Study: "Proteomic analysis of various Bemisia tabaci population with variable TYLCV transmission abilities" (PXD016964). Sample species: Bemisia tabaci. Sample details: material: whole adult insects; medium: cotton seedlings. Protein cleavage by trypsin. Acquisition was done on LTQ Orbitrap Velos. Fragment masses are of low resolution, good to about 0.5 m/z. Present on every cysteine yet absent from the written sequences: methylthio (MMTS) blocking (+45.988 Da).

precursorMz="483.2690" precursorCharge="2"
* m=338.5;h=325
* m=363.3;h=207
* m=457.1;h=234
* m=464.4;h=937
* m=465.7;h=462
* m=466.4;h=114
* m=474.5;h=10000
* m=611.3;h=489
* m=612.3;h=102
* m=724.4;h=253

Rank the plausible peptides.
QLLFTTDK
Confidence: 99%
Other possibilities: none found

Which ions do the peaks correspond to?
338.5 b3-NH3 | 363.3 y3 | 464.4 y4 | 474.5 precursor-H2O 2+ | 611.3 y5 | 612.3 y5 iso1 | 724.4 y6

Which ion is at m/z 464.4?
The signal at m/z 464.4 corresponds to y4, namely the last 4 residues (TTDK), charge 1+.

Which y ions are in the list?
y3, y4, y5 and y6.

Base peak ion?
mz=474.5; ion=precursor-H2O 2+; description=the whole peptide after loss of water